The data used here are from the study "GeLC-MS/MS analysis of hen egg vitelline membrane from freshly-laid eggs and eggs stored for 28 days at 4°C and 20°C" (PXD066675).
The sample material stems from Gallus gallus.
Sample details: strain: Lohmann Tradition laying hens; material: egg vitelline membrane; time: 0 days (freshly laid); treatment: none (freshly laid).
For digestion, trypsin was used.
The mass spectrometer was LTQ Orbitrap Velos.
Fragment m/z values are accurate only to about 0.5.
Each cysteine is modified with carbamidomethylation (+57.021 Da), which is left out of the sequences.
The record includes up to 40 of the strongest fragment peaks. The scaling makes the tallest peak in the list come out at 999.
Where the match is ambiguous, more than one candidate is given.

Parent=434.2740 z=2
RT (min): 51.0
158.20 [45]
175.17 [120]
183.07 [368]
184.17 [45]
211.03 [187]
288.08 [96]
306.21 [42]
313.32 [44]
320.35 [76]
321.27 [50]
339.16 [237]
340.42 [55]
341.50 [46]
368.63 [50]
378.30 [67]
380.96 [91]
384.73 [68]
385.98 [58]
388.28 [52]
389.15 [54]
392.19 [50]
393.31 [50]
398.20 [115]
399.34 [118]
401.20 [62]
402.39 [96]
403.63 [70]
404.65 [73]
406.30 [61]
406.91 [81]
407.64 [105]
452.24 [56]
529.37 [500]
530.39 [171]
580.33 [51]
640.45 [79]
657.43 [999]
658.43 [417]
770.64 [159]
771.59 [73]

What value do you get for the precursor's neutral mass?
The calculation (m/z − 1.00728) × 2 returns 866.533 Da.

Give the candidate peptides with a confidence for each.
{"PLQLQLR": "99%"}

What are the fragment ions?
m/z 158.20: y1-NH3
m/z 175.17: y1
m/z 183.07: a2
m/z 211.03: b2
m/z 288.08: y2
m/z 339.16: b3
m/z 385.98: y6++
m/z 398.20: y3-H2O
m/z 399.34: y3-NH3
m/z 452.24: b4
m/z 529.37: y4
m/z 530.39: y4 M+1
m/z 580.33: b5
m/z 640.45: y5-NH3
m/z 657.43: y5
m/z 658.43: y5 M+1
m/z 770.64: y6
m/z 771.59: y6 M+1

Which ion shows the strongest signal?
The peak at m/z 657.43 is the ion y5, which here means the last 5 residues (QLQLR), charge 1+.

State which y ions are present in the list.
y1, y2, y4, y5 and y6.

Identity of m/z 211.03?
Assignment for m/z 211.03: b2, i.e. the first 2 residues (PL), charge 1+.